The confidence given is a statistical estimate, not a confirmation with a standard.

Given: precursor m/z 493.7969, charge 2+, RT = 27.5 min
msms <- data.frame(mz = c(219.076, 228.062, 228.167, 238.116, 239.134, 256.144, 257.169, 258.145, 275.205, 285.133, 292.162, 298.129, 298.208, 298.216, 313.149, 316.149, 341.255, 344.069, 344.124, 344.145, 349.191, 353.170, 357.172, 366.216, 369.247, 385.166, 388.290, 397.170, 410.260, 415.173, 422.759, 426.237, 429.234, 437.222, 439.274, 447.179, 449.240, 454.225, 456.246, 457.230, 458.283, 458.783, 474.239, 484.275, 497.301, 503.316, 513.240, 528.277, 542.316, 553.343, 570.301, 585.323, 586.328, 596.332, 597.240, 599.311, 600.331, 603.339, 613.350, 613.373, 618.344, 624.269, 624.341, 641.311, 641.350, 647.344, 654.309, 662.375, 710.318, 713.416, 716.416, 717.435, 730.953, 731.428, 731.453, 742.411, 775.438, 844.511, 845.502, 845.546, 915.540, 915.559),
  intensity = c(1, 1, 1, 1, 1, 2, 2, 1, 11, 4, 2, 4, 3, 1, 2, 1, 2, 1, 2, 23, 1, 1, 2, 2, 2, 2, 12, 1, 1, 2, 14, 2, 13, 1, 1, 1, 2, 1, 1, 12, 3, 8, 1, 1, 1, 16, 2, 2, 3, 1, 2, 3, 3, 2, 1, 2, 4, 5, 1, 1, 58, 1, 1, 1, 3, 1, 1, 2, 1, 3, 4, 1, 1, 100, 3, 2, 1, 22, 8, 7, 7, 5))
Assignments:
mz,ion
731.428,y6
618.344,y5
344.145,LDD internal
844.511,y7
503.316,y4
422.759,y7++
457.230,ILDD internal
388.290,y3
275.205,y2
915.559,y8
600.331,y5-H2O
713.416,y6-H2O
458.283,y8++
366.216,y6++
599.311,b6
369.247,b4
341.255,a4
484.275,b5
228.167,a3
Peptide: AAILDDLKK
Assignment confidence: very high
Intensity explained: 67%
Backbone bonds with an ion: 7 of 8
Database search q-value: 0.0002
Observed mass: 985.579 Da
Residues whose order the peaks leave open: none

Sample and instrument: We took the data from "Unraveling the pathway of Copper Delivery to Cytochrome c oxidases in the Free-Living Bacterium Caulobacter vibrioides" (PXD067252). The sample was sourced from Caulobacter vibrioides NA1000. Conditions of this sample: strain: NA1000; material: whole cells. Protease: trypsin. What were the spectra measured on? timsTOF Pro.